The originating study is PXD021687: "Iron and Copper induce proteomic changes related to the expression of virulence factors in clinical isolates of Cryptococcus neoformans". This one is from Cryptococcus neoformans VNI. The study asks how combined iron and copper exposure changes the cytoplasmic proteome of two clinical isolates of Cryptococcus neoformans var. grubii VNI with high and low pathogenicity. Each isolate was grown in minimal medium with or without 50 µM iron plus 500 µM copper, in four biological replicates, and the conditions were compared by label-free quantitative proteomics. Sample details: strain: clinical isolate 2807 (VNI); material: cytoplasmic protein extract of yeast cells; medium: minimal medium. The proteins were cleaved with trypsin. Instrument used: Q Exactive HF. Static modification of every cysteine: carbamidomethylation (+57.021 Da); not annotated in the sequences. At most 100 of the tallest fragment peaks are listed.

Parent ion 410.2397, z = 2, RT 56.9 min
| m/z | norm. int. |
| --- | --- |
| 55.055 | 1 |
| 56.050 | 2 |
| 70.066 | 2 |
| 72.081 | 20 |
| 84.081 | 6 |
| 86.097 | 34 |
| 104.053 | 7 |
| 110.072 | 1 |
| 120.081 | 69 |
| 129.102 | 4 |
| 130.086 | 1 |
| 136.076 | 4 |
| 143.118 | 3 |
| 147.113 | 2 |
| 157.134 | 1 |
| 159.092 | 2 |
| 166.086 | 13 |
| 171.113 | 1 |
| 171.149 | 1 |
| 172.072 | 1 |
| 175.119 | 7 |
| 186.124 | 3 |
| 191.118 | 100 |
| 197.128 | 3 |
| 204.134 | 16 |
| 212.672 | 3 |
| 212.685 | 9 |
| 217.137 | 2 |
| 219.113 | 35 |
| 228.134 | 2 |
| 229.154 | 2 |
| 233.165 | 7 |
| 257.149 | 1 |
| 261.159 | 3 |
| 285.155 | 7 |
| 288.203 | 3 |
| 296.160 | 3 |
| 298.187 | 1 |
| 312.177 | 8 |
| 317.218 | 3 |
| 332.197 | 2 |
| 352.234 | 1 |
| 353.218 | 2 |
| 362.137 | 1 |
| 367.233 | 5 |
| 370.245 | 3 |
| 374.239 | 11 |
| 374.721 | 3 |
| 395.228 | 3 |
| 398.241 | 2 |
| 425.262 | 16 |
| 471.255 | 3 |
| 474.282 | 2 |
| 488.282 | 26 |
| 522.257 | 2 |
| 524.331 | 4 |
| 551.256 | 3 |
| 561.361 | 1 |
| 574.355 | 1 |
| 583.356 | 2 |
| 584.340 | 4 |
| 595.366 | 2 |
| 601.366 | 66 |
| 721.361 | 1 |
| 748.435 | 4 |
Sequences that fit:
- FALEAIR (likely)
Measured neutral mass: 818.465 Da
Fragment annotation:
* 86.097 = L/I immonium
* 120.081 = F immonium
* 175.119 = y1
* 191.118 = a2
* 219.113 = b2
* 288.203 = y2
* 332.197 = b3
* 471.255 = y4-NH3
* 488.282 = y4
* 583.356 = y5-H2O
* 584.340 = y5-NH3
* 601.366 = y5